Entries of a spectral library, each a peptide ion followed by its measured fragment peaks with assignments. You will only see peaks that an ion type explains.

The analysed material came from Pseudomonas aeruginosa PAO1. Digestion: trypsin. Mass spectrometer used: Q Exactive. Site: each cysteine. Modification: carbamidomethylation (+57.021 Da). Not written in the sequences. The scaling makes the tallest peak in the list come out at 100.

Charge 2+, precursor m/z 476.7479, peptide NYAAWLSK
84.08 37 Imm-K-NH3
86.10 25 Imm-L/I
87.06 16 a1
129.10 37 y1-H2O
130.09 8 y1-NH3
136.08 68 Imm-Y
147.11 12 y1
159.09 29 Imm-W
234.14 34 y2
250.12 100 a2
261.09 8 b2-NH3
278.11 21 b2
329.16 22 internal AAW
347.23 24 y3
349.15 8 b3
533.31 17 y4
604.35 31 y5
675.38 47 y6
ID confidence: firm

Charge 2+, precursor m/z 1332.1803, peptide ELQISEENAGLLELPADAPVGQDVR
242.15 2 internal LQ
274.19 18 y2
346.12 2 internal SEE
353.18 13 b3-H2O
371.19 17 b3
389.22 4 y3
466.27 5 b4-H2O
484.27 2 b4
517.28 2 y4
553.30 2 b5-H2O
571.31 2 b5
574.30 11 y5
682.35 4 b6-H2O
770.41 24 y7
823.44 2 y8-H2O
841.45 39 y8
925.42 2 b8-H2O
926.41 1 b8-NH3
943.43 6 b8
956.48 6 y9
996.46 9 b9-H2O
1014.47 10 b9
1027.52 2 y10
1038.51 1 y20-NH3²⁺
1054.48 2 b10-NH3
1071.50 6 b10
1107.54 4 y11-NH3
1124.57 100 y11
1166.58 2 b11-H2O
1167.55 5 b11-NH3
1184.58 7 b11
1237.65 29 y12
1280.63 2 b12-NH3
1297.65 2 b12
1348.68 4 y13-H2O
1366.69 22 y13
1408.68 2 b13-H2O
1426.70 5 b13
1479.77 24 y14
1592.85 6 y15
1649.88 24 y16
1834.97 8 y18
1946.99 2 y19-NH3
1964.02 4 y19
2180.08 7 y21
2181.07 10 y21 M+1
ID confidence: firm

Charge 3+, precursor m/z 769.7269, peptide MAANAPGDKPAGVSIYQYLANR
175.09 37 a2
175.12 16 y1
203.08 50 b2
257.12 16 internal AAN
270.11 19 internal PGD
274.12 33 b3
289.16 11 y2
328.16 19 internal AANA
360.20 17 y3
388.17 18 b4
398.20 45 internal PGDK
459.20 37 b5
636.35 42 y5
764.41 45 y6
790.43 11 y14²⁺
924.99 100 y17²⁺
927.47 78 y7
960.50 12 y18²⁺
1040.55 16 y8
1053.04 13 y20²⁺
1127.59 35 y9
1451.77 84 y13
ID confidence: firm

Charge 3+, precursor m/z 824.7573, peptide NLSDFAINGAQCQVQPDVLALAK
200.10 5 internal AQ
200.14 42 a2
211.11 5 b2-NH3
213.09 5 internal PD
218.15 9 y2
228.13 28 b2
243.11 5 internal NGA
289.10 15 internal QC
312.15 9 internal PDV
331.23 11 y3
350.13 6 internal SDF
388.16 5 internal CQV
402.27 13 y4
413.76 7 y8²⁺
417.15 7 internal QCQ
421.17 9 internal SDFA
425.24 6 internal PDVL
430.19 6 b4
468.78 10 y9-H2O²⁺
496.27 11 internal PDVLA
515.35 13 y5
516.23 6 internal QCQV
577.26 6 b5
614.42 9 y6
631.27 12 b6-NH3
648.30 18 b6
726.38 5 y13-H2O²⁺
729.45 5 y7
744.35 6 b7-NH3
761.38 15 b7
826.50 100 y8
875.42 5 b8
936.55 9 y9-H2O
937.54 27 y9-NH3
954.56 35 y9
986.47 6 b10-NH3
1053.63 23 y10
1131.54 8 b11
1164.67 8 y11-NH3
1181.68 10 y11
1341.73 14 y12
ID confidence: firm

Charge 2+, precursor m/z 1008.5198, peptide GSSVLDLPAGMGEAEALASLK
187.11 2 internal SV
214.08 5 b3-H2O
282.18 2 internal LPA
303.16 3 a4
313.15 12 b4-H2O
328.19 4 internal VLD
331.16 7 b4
347.23 3 y3
397.21 5 internal DLPA
415.22 3 internal SVLD
416.25 4 a5
418.26 4 y4
426.23 6 b5-H2O
444.24 4 b5
541.26 12 b6-H2O
559.27 9 b6
602.39 5 y6
644.36 4 a7
654.34 8 b7-H2O
672.35 9 b7
672.84 8 y14²⁺
729.39 4 y15²⁺
731.43 3 y7
802.47 5 y8
988.53 10 y10
1119.57 4 y11
1176.59 11 y12
1247.63 6 y13
1326.67 5 y14-H2O
1344.68 100 y14
1457.76 10 y15
1572.79 11 y16
1685.87 5 y17
ID confidence: firm